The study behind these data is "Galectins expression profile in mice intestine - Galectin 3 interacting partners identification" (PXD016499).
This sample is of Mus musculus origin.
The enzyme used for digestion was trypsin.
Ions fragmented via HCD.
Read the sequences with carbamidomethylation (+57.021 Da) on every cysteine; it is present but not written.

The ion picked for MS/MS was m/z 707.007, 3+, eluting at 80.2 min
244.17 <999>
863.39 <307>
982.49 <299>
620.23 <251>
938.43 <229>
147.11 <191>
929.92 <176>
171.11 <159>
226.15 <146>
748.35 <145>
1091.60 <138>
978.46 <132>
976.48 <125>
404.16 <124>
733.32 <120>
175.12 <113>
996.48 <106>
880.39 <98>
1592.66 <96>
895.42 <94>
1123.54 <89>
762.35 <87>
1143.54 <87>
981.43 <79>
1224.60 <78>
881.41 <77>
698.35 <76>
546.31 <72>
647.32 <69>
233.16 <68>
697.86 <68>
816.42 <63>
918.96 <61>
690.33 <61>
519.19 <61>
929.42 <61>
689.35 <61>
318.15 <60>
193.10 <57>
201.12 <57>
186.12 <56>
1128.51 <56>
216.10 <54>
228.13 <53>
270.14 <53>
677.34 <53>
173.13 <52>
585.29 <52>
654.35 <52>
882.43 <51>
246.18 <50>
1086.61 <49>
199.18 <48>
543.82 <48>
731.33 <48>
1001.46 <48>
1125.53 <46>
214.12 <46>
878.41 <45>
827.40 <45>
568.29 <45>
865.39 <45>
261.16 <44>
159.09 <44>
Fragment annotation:
  147.11 y1 +K
  244.17 y2 +P
  647.32 y5 +CKD
  762.35 y6 +D
  863.39 y7 +T
  976.48 y8 +I
  1123.54 y9 +F
  1224.60 y10 +T
  171.11 b1 +(ac)-K
  585.29 b5
  748.35 b6 +Y
  895.42 b7 +F
  1143.54 b9 +TF
  938.43 b15^2
  226.15 y2-18
  978.46 b8-18
  1125.53 b9-18
  929.42 b15-18^2
  929.92 b15-17^2
  233.16 internal-FI-28
  261.16 internal-FI
  404.16 internal-DCK
  519.19 internal-DCKD
Top candidate: (ac)-KIGDEYFTFITDCKDPK, highly likely, 90%
Mods: acetylation on the N-terminus
Chemical formula: C96H143N21O31S
Calculated mass: 2117.9980 Da
Explained intensity: 54%
Bonds covered: 11 of 16
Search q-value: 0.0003
Organism: Mus musculus
Precursor neutral mass: 2117.999 Da
Order not fixed by the main ion series: I2-E5, C13-D15